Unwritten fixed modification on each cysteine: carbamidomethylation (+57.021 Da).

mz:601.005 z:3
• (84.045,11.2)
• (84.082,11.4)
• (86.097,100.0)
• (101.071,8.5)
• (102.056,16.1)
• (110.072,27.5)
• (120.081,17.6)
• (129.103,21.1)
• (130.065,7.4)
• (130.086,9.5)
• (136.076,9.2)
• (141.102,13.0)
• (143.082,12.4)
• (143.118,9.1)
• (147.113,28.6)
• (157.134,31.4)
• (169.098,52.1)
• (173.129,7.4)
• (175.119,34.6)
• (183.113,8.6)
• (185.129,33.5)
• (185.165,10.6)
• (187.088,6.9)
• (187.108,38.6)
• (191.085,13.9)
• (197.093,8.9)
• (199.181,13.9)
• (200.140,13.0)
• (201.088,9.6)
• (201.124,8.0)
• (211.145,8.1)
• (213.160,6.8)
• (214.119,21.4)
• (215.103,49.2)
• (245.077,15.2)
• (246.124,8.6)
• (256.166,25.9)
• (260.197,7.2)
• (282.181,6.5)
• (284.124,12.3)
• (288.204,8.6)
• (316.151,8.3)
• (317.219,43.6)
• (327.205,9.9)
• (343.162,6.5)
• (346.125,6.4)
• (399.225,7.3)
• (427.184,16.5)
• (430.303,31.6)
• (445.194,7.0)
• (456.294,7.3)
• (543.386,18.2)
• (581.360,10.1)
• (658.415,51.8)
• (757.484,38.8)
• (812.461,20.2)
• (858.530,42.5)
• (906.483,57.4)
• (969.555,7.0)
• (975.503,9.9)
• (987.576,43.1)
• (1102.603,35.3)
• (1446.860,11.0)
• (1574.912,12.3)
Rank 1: ALALAAAAELPSEHPLAR
Probability: 90%
Chemical formula: C80H133N23O24
Calculated monoisotopic mass: 1799.9894 Da
Share of listed intensity explained: 31%
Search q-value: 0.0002
Source protein: Cation-transporting P-type ATPase J (ctpJ, A0ABY3ZBT7)
Protein positions: 398-415
Organism: Streptomyces rimosus
Observed mass: 1799.993 Da
Residues the ladder does not order: A1-L2, L4-L10, P11-H14, P15-A17
Peak annotations:
ion	m/z
immonium L/I	86.097
y8	906.483
y1	175.119
b2	185.129
a2	157.134
immonium H	110.072
b3	256.166
internal-AAA	214.119
immonium E	102.056
immonium E-H2O	84.045
internal-ALAA	327.205
y4	456.294
internal-AAAE	343.162
internal-PLA	282.181

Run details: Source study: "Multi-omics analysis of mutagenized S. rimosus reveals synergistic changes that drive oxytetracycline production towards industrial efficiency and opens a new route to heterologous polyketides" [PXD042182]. Biological source: Streptomyces rimosus subsp. rimosus. The digesting enzyme was trypsin. The experiment used Q Exactive HF as its mass spectrometer. Fragments with a clear isotope pattern were recalculated as singly charged ions.